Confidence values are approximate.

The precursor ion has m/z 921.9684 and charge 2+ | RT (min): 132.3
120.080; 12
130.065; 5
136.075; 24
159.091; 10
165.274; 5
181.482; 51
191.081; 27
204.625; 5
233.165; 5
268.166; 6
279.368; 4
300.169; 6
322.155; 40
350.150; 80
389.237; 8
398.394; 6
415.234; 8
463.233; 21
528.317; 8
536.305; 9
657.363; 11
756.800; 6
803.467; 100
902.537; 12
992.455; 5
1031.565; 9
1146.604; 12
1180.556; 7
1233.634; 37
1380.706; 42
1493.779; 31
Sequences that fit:
1. YWLFSDEVPGLFIEK - 0.99
Molecular formula: C91H127N17O24
Calculated monoisotopic mass: 1841.9240 Da
Error: -0.9 ppm
Matched intensity: 80%
Source protein: Tyrosine-protein kinase BAZ1B (BAZ1B, Q9UIG0)
Protein positions: 912-926
Organism: Homo sapiens
Stretches of unproven order: Y1-W2, P9-L11, I13-K15
Annotated peaks:
120.080; 12 (imm(F))
130.065; 5 (?)
136.075; 24 (imm(Y))
159.091; 10 (imm(W))
165.274; 5 (?)
181.482; 51 (?)
191.081; 27 (?)
204.625; 5 (?)
233.165; 5 (?)
268.166; 6 (internal-PGL)
279.368; 4 (?)
300.169; 6 (internal-WL)
322.155; 40 (a2)
350.150; 80 (b2)
389.237; 8 (y3)
398.394; 6 (?)
415.234; 8 (internal-PGLF)
463.233; 21 (b3)
528.317; 8 (internal-PGLFI)
536.305; 9 (y4)
657.363; 11 (internal-PGLFIE)
756.800; 6 (?)
803.467; 100 (y7)
902.537; 12 (y8)
992.455; 5 (?)
1031.565; 9 (y9)
1146.604; 12 (y10)
1180.556; 7 (?)
1233.634; 37 (y11)
1380.706; 42 (y12)
1493.779; 31 (y13)

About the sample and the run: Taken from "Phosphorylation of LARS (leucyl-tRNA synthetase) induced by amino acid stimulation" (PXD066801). The sample material stems from Homo sapiens. The sample: strain: HEK293T; material: cells; genotype: overexpression of FLAG-tagged LARS; extract: anti-FLAG affinity purification, in-gel digest of LARS band. Protease: trypsin. Spectra were acquired on Orbitrap Eclipse.